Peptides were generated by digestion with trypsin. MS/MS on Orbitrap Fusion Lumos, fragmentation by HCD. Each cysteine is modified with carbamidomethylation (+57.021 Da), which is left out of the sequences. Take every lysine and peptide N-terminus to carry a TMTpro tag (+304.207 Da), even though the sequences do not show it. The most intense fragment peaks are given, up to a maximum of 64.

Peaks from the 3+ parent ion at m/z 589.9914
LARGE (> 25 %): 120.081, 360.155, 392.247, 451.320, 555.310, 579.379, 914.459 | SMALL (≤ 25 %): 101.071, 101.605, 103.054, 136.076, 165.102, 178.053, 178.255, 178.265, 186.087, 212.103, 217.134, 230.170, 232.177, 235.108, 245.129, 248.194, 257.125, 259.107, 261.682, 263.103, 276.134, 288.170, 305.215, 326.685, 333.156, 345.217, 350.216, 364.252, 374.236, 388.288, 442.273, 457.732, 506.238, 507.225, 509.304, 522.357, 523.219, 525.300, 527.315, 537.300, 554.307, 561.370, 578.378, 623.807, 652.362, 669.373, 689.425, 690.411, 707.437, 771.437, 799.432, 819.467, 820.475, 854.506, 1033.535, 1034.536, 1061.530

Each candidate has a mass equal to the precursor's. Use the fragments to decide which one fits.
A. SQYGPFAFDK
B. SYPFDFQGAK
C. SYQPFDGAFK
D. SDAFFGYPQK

B, SYPFDFQGAK.

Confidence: very high
Labelled peaks:
m/z 101.07: immonium Q
m/z 120.08: immonium F
m/z 136.08: immonium Y
m/z 186.09: int(QG)
m/z 217.13: int(PF-CO)
m/z 235.11: int(FD-CO)
m/z 245.13: int(PF)
m/z 257.13: int(QGA)
m/z 261.68: y2(2+)
m/z 263.10: int(FD)
m/z 276.13: int(FQ)
m/z 305.22: whole tag
m/z 333.16: int(FQG)
m/z 360.16: int(PFD)
m/z 364.25: a1
m/z 392.25: b1
m/z 451.32: y1
m/z 507.23: int(PFDF)
m/z 522.36: y2
m/z 523.22: int(YPFD)
m/z 527.32: a2
m/z 537.30: b2-H2O
m/z 555.31: b2
m/z 561.37: y3-H2O
m/z 579.38: y3
m/z 652.36: b3
m/z 689.43: y4-H2O
m/z 690.41: y4-NH3
m/z 707.44: y4
m/z 771.44: a4
m/z 799.43: b4
m/z 854.51: y5
m/z 914.46: b5
m/z 1033.54: a6
m/z 1034.54: a6+i
m/z 1061.53: b6